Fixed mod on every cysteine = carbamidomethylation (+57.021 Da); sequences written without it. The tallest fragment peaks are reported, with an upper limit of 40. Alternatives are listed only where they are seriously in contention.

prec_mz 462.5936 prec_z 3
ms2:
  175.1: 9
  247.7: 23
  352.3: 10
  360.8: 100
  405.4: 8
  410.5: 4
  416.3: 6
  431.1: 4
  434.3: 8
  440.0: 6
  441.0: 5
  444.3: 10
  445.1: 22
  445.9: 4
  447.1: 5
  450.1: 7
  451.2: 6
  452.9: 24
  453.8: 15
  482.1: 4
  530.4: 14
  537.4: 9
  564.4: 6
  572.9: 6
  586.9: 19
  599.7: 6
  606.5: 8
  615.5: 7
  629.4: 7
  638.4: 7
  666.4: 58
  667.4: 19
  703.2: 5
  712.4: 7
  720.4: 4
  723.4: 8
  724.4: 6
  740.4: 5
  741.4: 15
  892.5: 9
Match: GRLPLEPEYRR
Probability correct: 99%
PTMs: none; Precursor error: +1.0 ppm; Cleavages seen: 6 of 10; Protein match: Putative amidase AmiC (amiC, P9WQ95); Location: 199-209; Neutral mass: 1384.759 Da; Stretches of unproven order: G1-R2, P4-L5, P7-E8, Y9-R10
Peak labels:
175.1,y1
247.7,y3 2+
360.8,y5 2+
530.4,y8 2+
537.4,b5
586.9,y9 2+
666.4,b6
667.4,b6 isotope
720.4,y5
892.5,b8

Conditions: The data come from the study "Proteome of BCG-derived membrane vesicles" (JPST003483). Organism: Mycobacterium tuberculosis variant bovis BCG. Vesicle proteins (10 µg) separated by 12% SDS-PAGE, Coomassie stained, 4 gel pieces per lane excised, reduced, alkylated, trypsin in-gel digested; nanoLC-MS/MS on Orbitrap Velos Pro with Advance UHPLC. Recorded for this sample: strain: BCG; material: membrane vesicles; extract: SDS-PAGE in-gel tryptic digest. Cleaved with trypsin. Spectrometer: LTQ Orbitrap Velos Pro. Fragments were measured at unit resolution, so match them within 0.5 m/z.